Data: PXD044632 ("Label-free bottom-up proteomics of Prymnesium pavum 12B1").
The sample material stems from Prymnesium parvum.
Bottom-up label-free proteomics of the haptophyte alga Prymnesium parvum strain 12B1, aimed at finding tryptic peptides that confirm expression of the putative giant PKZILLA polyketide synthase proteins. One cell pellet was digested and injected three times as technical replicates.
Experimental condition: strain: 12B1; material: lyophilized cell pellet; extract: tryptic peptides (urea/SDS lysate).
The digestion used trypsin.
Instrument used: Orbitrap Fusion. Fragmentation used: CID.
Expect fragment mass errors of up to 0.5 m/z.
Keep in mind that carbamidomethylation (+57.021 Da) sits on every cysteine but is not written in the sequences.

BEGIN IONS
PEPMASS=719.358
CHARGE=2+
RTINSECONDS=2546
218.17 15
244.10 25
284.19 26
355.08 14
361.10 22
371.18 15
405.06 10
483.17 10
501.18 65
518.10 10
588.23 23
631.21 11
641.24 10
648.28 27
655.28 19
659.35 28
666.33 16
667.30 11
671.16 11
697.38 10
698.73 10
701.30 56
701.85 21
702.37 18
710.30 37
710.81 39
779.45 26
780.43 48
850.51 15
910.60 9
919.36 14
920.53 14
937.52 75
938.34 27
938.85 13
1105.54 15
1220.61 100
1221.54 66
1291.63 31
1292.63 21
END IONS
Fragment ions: 218.17: y2 +AK | 501.18: y5 +PAD | 588.23: y6 +S | 659.35: y7 +A | 648.28: b5 | 779.45: b6 +M | 850.51: b7 +A | 937.52: b8 +S | 1105.54: b10 +PA | 1220.61: b11 +D | 1291.63: b12 +A | 631.21: b5-NH3 | 919.36: b8-H2O | 641.24: y12++ or y7-H2O | 710.81: precursor-H2O++ | 938.34: b8 isotope | 1221.54: b11 isotope | 1292.63: b12 isotope
Shortlist:
1. RYNTLMASPADAK, 0.99
Elemental formula: C61H100N18O20S | Protein's organism: Prymnesium parvum | Neutral mass: 1436.701 Da | Residues the ladder does not order: R1-L5, P9-A10